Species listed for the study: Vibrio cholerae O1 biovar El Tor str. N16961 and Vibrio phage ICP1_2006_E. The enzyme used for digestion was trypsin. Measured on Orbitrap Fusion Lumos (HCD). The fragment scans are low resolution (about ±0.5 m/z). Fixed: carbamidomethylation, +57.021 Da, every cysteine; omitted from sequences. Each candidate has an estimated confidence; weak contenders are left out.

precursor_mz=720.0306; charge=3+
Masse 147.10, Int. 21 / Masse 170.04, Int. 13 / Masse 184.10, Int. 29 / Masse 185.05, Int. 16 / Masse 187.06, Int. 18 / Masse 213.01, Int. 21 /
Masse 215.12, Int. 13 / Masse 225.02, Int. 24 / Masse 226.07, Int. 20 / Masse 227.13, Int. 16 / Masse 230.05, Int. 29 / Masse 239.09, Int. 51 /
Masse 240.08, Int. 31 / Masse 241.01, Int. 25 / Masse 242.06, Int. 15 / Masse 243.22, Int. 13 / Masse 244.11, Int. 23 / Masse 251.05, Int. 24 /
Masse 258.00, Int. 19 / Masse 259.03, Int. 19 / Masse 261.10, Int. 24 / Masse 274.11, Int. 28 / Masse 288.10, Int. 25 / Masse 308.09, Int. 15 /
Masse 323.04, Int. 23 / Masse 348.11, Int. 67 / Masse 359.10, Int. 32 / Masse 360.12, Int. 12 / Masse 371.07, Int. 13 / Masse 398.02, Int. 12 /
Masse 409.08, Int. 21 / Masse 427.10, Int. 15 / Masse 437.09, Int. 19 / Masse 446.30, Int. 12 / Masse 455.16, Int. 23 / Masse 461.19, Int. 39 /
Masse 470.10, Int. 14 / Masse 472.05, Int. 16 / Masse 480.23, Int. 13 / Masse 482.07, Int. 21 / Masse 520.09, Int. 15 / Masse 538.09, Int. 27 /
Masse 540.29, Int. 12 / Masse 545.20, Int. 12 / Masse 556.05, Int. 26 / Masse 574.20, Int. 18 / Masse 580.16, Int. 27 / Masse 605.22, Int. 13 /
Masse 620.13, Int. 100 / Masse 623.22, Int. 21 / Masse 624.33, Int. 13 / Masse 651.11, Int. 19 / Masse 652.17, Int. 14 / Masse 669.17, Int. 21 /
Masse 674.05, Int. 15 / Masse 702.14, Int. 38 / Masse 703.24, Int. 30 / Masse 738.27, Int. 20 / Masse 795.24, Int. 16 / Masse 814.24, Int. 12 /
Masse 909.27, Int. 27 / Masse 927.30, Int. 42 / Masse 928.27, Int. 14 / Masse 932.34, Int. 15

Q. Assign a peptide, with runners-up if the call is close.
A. ETSHTLSGNLGETQEIISNK [99%]

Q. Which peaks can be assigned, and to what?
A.
ion	m/z
y3	348.11
b9	927.30
y4	461.19
y13++	702.14
y2	261.10
y2-NH3	244.11
b4	455.16
b2-H2O	213.01
y1	147.10
b6	669.17
b7-H2O	738.27
b4-H2O	437.09
y5	574.20
a4	427.10
y8	932.34
b9 M+1	928.27

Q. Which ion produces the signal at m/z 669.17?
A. That peak, m/z 669.17, is b6: the first 6 residues (ETSHTL), charge 1+.